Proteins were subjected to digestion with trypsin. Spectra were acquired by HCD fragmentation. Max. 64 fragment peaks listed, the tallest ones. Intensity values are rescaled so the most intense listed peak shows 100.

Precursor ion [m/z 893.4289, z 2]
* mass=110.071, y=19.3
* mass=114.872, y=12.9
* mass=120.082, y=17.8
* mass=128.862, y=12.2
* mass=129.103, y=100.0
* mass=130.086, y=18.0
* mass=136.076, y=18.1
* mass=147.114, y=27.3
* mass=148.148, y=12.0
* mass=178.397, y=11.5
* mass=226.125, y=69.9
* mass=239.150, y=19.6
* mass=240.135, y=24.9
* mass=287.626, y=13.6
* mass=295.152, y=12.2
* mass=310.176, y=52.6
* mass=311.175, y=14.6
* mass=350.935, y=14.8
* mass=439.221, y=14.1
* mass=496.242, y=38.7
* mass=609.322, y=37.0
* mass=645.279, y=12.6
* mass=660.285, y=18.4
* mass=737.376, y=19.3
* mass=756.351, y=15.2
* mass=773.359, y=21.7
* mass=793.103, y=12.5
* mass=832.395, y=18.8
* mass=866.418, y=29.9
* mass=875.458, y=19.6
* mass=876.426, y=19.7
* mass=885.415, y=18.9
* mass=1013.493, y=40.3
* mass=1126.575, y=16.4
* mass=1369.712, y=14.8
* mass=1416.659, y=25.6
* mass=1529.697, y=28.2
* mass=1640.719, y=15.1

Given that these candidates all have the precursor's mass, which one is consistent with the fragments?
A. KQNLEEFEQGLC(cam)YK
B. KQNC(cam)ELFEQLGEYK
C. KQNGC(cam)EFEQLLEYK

The answer is B. Matched b and y ions stand at 3 for A, 12 for B and 4 for C.

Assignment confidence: 99%
Peaks accounted for: 147.114 is y1, 310.176 is y2, 439.221 is y3, 496.242 is y4, 609.322 is y5, 737.376 is y6, 866.418 is y7, 1013.493 is y8, 1126.575 is y9, 1529.697 is y12, 660.285 is b5, 773.359 is b6, 129.103 is y1-18, 130.086 is y1-17, 756.351 is y12-18^2, 1640.719 is y13-17, 239.150 is b2-18, 240.135 is b2-17, 120.082 is imm(F), 136.076 is imm(Y)